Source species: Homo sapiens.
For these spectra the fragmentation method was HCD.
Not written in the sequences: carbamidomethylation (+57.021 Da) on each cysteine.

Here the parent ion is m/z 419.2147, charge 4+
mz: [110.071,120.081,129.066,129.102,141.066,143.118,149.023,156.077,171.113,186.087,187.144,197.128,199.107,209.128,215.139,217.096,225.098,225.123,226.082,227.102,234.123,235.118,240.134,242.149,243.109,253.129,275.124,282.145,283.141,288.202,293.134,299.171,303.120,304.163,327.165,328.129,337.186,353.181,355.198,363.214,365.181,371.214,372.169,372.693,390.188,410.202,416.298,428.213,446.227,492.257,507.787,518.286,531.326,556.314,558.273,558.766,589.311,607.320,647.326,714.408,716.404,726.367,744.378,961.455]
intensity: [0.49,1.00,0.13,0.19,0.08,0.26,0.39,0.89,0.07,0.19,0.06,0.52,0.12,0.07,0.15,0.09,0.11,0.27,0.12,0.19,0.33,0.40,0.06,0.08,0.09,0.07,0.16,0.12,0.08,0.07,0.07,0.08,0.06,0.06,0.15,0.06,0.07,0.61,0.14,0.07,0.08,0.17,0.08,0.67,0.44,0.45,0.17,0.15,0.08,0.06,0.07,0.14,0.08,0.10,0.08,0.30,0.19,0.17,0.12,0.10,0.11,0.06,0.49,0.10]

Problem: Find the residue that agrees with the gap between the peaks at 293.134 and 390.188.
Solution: Peak-to-peak difference 97.054; matches proline (P), residue mass 97.053.

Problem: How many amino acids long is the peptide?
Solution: Number of residues: 14.

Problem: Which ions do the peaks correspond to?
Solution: 156.077: y_1, 293.134: y_2, 390.188: y_3, 518.286: y_4, 647.326: y_5, 744.378: y_6, 372.693: y_6++, 446.227: y_7++, 428.213: b_4, 275.124: y_2-H2O, 726.367: y_6-H2O, 558.273: y_9-H2O++, 558.766: y_9-NH3++, 225.123: b_2-H2O, 353.181: b_3-H2O, 410.202: b_4-H2O, 215.139: a_2, 143.118: GL-CO internal, 171.113: GL internal, 186.087: QG internal, 199.107: PE-CO internal, 227.102: PE internal, 235.118: PH internal, 242.149: LQ internal, 243.109: QN internal, 299.171: LQG internal, 337.186: PEK-H2O internal, 355.198: PEK internal, 363.214: KPH internal, 492.257: EKPH internal, 589.311: PEKPH internal, 110.071: immonium H, 120.081: immonium F

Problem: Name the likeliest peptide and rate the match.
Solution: ELQGLQNFPEKPHH
Chance of being right: 99%